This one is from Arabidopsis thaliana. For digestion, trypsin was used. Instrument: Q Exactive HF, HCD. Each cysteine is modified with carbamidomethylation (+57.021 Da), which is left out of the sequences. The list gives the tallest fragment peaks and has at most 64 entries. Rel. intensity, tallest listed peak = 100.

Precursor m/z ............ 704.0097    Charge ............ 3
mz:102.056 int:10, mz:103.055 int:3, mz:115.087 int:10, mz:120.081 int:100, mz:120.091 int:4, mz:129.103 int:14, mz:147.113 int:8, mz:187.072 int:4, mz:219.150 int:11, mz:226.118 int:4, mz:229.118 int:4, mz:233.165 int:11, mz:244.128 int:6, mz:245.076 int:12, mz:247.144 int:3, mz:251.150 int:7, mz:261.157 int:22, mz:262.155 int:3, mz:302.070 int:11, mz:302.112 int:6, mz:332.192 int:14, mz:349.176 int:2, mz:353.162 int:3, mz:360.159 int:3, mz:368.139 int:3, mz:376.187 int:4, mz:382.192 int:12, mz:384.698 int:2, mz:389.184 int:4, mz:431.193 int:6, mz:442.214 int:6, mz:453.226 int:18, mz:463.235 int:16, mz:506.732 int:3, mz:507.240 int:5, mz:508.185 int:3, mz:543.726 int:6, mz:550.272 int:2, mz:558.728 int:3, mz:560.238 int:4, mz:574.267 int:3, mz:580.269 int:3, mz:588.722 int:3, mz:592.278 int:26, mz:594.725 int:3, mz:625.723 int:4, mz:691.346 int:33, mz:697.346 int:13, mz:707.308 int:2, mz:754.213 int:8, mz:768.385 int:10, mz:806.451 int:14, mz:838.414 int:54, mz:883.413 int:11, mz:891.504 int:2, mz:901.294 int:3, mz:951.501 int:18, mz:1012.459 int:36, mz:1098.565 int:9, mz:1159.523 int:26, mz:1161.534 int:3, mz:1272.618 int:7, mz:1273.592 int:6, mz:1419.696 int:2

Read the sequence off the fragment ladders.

For the precursor at m/z 704.0097 in charge state 3+, the neutral mass is 2109.007 Da.

y series, read from the C-terminus, beginning at water plus a proton (19.018):
y1 147.113: +128.095 = K
y2 261.157: +114.044 = N
y3 332.192: +71.035 = A
y4 463.235: +131.043 = M
y5 592.278: +129.043 = E
y6 691.346: +99.068 = V
y7 838.414: +147.068 = F
y8 951.501: +113.087 = L/I
y9 1098.565: +147.064 = F
Intact peptide (MH+) less the final y ion: 1011.45 = an unassigned stretch

b-ion ladder, read starting at the N-terminus, from a single proton (1.007):
b2 251.150: +250.143 = a gap that fits H + L/I (order open)
b3 382.192: +131.042 = M
b4 453.226: +71.034 = A
b5 550.272: +97.046 = P
b6 697.346: +147.074 = F
b7 768.385: +71.039 = A
b8 883.413: +115.028 = D
b9 1012.459: +129.046 = E
b10 1159.523: +147.064 = F
b11 1272.618: +113.095 = L/I
b12 1419.696: +147.078 = F

These steps get as far as {250.143}MAPFADEFLFVEMANK, leaving the gaps open. Leu and Ile weigh the same, so both are written L.

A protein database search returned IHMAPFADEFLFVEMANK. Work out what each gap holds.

IH weighs 250.143, for the gap of 250.143.
The peptide's calculated mass is 2109.006 Da.

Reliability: very high
Peak identities: immonium E at 102.056 | immonium F at 120.081 | y1-18 at 129.103 | y1 at 147.113 | internal AD at 187.072 | internal FV-28 at 219.150 | internal VE at 229.118 | y2-17 at 244.128 | internal DE at 245.076 | internal FV at 247.144 | b2 at 251.150 | y2 at 261.157 | y3 at 332.192 | b6^2 at 349.176 | internal VEM at 360.159 | internal FVE at 376.187 | b3 at 382.192 | b7^2 at 384.698 | internal PFAD at 431.193 | b8^2 at 442.214 | b4 at 453.226 | y4 at 463.235 | b9^2 at 506.732 | b5 at 550.272 | internal PFADE at 560.238 | y5-18 at 574.267 | b10^2 at 580.269 | y5 at 592.278 | y6 at 691.346 | b6 at 697.346 | internal PFADEF at 707.308 | b7 at 768.385 | y7 at 838.414 | b8 at 883.413 | y8 at 951.501 | b9 at 1012.459 | y9 at 1098.565 | b10 at 1159.523 | b11 at 1272.618 | b12 at 1419.696